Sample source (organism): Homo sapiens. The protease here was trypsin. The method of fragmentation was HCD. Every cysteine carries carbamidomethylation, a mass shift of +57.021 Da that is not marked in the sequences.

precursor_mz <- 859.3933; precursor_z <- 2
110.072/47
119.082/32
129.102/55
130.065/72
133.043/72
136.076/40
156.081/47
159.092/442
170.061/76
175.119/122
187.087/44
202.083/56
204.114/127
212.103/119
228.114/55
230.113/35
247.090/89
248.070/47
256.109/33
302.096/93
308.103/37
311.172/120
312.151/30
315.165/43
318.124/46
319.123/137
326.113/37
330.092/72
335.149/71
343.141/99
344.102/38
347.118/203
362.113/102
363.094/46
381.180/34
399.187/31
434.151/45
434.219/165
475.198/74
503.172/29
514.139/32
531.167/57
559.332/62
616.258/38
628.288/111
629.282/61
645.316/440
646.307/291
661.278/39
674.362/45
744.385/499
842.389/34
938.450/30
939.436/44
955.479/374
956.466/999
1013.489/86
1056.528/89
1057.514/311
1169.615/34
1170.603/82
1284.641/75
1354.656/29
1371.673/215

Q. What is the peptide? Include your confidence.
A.
- WCSNLTPN(+0.98)VPNVCR	98%

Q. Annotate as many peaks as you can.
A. immonium C(cam) = 133.043, immonium W = 159.092, y1 = 175.119, int(SN) = 202.083, int(PN) = 212.103, int(CS) = 248.070, int(VPN) = 311.172, int(SNL) = 315.165, y2-NH3 = 318.124, a2 = 319.123, y2 = 335.149, int(CSN-H2O) = 344.102, b2 = 347.118, int(CSN) = 362.113, b3 = 434.151, y3 = 434.219, int(CSNL) = 475.198, b4-NH3 = 531.167, y5-NH3 = 628.288, y5 = 645.316, b5 = 661.278, y6 = 744.385, y7-NH3 = 842.389, y8-NH3 = 939.436, y8 = 956.466, y9 = 1057.514, y10 = 1170.603, y11 = 1284.641, y12-NH3 = 1354.656, y12 = 1371.673

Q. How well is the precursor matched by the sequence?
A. Computed m/z 859.3929, giving +0.5 ppm error.